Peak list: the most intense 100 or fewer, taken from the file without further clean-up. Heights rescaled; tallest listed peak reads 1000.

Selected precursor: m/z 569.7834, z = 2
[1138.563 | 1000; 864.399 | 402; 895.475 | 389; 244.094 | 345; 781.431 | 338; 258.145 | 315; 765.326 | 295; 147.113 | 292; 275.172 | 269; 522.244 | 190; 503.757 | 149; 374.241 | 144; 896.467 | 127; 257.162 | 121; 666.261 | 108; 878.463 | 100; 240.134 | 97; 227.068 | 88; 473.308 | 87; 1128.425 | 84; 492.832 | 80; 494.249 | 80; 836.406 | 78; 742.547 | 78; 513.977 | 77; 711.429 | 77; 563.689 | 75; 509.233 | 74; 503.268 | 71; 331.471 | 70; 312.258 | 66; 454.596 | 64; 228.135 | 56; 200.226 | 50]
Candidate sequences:
1. DQNGNHVVQK | 0.99
Modifications: none | Chemical formula: C46H75N17O17 | Order not fixed by the main ion series: D1-Q2, G4-H6
Identified fragments: 147.113 is y1 | 227.068 is b2-NH3 | 228.135 is int VQ | 244.094 is b2 | 257.162 is y2-H2O | 258.145 is y2-NH3 | 275.172 is y2 | 374.241 is y3 | 473.308 is y4 | 503.757 is y9-NH3++ | 666.261 is b6 | 765.326 is b7 | 781.431 is y7 | 836.406 is a8 | 864.399 is b8 | 895.475 is y8 | 1138.563 is parent

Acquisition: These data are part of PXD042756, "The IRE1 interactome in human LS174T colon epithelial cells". Sample from Homo sapiens. Sample conditions: strain: LS174T; material: colon epithelial cell line. Digestion was done with trypsin. Note that the instrument was Q Exactive. Fragments with a clear isotope pattern were recalculated as singly charged ions.